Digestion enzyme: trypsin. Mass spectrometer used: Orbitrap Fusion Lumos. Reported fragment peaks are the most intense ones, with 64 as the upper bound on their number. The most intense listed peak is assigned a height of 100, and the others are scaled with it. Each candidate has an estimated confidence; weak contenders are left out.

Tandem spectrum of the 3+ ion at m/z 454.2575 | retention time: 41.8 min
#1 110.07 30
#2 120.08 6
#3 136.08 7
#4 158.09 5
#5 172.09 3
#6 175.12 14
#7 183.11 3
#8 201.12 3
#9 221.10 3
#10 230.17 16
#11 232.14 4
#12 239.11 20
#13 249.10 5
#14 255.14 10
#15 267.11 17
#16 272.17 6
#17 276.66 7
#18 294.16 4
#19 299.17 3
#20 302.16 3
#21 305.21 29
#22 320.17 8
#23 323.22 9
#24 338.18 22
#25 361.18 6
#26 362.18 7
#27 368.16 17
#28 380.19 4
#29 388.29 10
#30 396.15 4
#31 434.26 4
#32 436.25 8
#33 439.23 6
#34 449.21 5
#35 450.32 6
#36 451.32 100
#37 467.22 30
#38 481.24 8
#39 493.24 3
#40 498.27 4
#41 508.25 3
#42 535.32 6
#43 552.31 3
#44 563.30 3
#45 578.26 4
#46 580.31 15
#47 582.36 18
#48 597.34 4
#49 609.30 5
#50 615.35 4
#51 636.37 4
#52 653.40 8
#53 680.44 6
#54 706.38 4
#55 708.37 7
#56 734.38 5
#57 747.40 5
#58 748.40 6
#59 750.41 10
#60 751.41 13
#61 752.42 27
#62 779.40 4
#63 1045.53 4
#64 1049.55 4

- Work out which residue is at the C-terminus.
  Lysine, written K.

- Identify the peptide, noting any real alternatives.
  #1 VTHELQAMK(tmtpro) (confidence 99%)

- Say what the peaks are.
  immonium H 110.07, b2-H2O 183.11, b2 201.12, internal-TH-H2O 221.10, internal-TH 239.11, internal-HE-H2O 249.10, internal-HE 267.11, whole tag 305.21, b3-H2O 320.17, b3 338.18, internal-HEL-H2O 362.18, internal-THE 368.16, internal-HEL 380.19, a4 439.23, b4-H2O 449.21, y1 451.32, b4 467.22, internal-THEL 481.24, internal-HELQ 508.25, a5 552.31, b5 580.31, y2 582.36, y3-NH3 636.37, y3 653.40, b6 708.37, a7 751.41, b7 779.40

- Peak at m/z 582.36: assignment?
  The ion observed at m/z 582.36 is y2. It represents the last 2 residues (MK), charge 1+.